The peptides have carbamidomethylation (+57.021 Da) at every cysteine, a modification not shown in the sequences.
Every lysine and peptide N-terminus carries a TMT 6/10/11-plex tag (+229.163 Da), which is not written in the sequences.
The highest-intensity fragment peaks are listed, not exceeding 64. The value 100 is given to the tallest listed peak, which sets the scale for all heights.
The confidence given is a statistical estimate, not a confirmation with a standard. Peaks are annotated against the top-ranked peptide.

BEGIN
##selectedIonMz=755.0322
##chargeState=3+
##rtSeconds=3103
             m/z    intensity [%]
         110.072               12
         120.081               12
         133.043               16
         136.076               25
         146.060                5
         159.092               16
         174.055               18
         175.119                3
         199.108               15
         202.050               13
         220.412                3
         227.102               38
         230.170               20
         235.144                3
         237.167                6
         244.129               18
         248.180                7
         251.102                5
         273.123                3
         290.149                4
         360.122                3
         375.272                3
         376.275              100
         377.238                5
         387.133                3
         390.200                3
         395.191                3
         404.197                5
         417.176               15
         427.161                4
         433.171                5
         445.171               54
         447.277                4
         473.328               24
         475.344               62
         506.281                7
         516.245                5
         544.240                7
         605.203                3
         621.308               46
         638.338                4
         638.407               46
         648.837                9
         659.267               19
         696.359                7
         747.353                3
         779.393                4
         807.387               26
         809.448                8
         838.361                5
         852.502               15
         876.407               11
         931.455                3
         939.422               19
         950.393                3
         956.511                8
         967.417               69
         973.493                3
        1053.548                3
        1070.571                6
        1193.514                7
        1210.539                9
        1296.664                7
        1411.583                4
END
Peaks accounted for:
m/z 120.081: imm(F)
m/z 133.043: imm(C(cam))
m/z 136.076: imm(Y)
m/z 159.092: imm(W)
m/z 199.108: PE-CO internal
m/z 227.102: PE internal
m/z 230.170: intact tag
m/z 376.275: y1
m/z 377.238: b1
m/z 387.133: CPE internal
m/z 427.161: PEW(diox)-H2O internal
m/z 433.171: W(diox)VD internal
m/z 445.171: PEW(diox) internal
m/z 475.344: y2
m/z 506.281: b2
m/z 544.240: PEW(diox)V internal
m/z 605.203: CPEW(diox) internal
m/z 621.308: b3
m/z 638.407: y3
m/z 648.837: y8++
m/z 659.267: PEW(diox)VD internal
m/z 779.393: a4
m/z 807.387: b4
m/z 852.502: y5
m/z 939.422: a5
m/z 967.417: b5
m/z 1053.548: y6-NH3
m/z 1070.571: y6
m/z 1193.514: b7
m/z 1296.664: y8
m/z 1411.583: b8
Assignment: FEDWCPEW(diox)VDYVK (90%)
Molecular formula: C100[13C]8H149N19[15N]2O30S; Theoretical neutral mass: 2262.0709 Da; Source protein: Sulfite reductase (tusE, A0A6P1ZFL0); Location: 22-34; Observed mass: 2262.075 Da; Stretches of unproven order: P6-E7, V9-D10

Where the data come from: Taxon: Oceanidesulfovibrio marinus. Experimental condition: run type: fraction series; strain: CS1; material: cells. Peptides were produced with trypsin as the protease. Instrument: Q Exactive Plus (fragmentation by HCD).